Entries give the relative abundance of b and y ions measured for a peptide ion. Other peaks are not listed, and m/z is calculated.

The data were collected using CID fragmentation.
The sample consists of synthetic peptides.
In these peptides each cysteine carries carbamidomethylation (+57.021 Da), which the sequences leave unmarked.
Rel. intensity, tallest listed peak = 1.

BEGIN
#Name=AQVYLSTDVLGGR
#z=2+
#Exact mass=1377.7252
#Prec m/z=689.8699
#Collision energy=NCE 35
# ProductMz, I, Annotation
200.103, 0.07, b2
232.140, 0.04, y2
289.162, 0.23, y3
299.171, 0.18, b3
402.246, 0.21, y4
402.714, 0.02, y8++
459.256, 0.01, y9++
462.235, 0.12, b4
501.314, 0.11, y5
540.788, 0.02, y10++
575.319, 0.36, b5
590.322, 0.11, y11++
616.341, 0.20, y6
654.351, 0.03, y12++
662.351, 0.14, b6
717.389, 0.30, y7
763.398, 0.05, b7
804.421, 1.00, y8
878.425, 0.07, b8
917.505, 0.54, y9
977.494, 0.14, b9
1080.568, 0.70, y10
1090.578, 0.29, b10
1147.599, 0.07, b11
1179.637, 0.43, y11
1204.621, 0.03, b12
END

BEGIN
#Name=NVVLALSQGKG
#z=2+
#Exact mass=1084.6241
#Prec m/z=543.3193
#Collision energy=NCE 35
# ProductMz, I, Annotation
204.134, 0.02, y2
214.119, 0.18, b2
261.156, 0.05, y3
295.169, 0.02, y6++
313.187, 0.30, b3
330.687, 0.04, y7++
389.214, 0.16, y4
426.271, 0.18, b4
436.764, 0.06, y9++
476.246, 0.28, y5
486.298, 0.17, y10++
497.308, 0.49, b5
505.803, 0.72, b10++
589.330, 0.14, y6
610.392, 1.00, b6
660.367, 0.25, y7
697.424, 0.15, b7
773.452, 0.40, y8
825.483, 0.11, b8
872.520, 0.64, y9
882.504, 0.09, b9
END

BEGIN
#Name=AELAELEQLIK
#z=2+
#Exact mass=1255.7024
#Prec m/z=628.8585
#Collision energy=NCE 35
# ProductMz, I, Annotation
201.087, 0.15, b2
260.197, 0.18, y2
314.171, 0.26, b3
315.695, 0.03, y5++
373.281, 0.16, y3
385.208, 0.21, b4
472.277, 0.02, y8++
501.340, 0.29, y4
514.251, 0.20, b5
528.819, 0.59, y9++
593.340, 0.02, y10++
743.466, 0.46, y6
756.377, 0.21, b7
872.509, 0.66, y7
884.436, 0.15, b8
943.546, 0.56, y8
997.520, 0.38, b9
1056.630, 0.32, y9
1110.604, 1.00, b10
END